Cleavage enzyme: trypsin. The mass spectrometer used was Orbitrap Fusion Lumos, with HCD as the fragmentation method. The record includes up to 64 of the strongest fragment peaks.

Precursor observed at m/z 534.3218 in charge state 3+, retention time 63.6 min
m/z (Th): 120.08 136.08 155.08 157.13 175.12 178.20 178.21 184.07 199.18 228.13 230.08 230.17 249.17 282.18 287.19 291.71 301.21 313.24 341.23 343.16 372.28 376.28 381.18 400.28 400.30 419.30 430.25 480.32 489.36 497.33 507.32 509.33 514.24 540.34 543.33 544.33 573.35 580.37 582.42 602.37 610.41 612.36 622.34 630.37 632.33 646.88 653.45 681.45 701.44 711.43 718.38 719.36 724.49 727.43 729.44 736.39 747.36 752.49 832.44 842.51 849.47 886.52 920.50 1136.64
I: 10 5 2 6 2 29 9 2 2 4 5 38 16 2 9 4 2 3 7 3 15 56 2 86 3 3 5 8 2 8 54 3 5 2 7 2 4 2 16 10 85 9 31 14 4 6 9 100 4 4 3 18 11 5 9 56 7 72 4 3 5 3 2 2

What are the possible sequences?
  [TMT6plex]-GLPIAAINDMK[TMT6plex] (very strong)

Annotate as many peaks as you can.
228.13  int. IN
230.08  int. ND
230.17  whole tag
282.18  int. PIA
287.19  b1
343.16  int. IND
372.28  a2
376.28  y1
400.28  b2
497.33  b3
507.32  y2
582.42  a4
610.41  b4
622.34  y3
653.45  a5
681.45  b5
718.38  y4-18
719.36  y4-17
724.49  a6
736.39  y4
752.49  b6
832.44  y5-17
849.47  y5
920.50  y6

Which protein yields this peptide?
Mitochondrial pyruvate carrier 1 (Mpc1, P63030), residues 35 to 45.

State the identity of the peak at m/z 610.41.
The peak at m/z 610.41 is assigned to b4, which represents the first 4 residues (GLPI), charge 1+.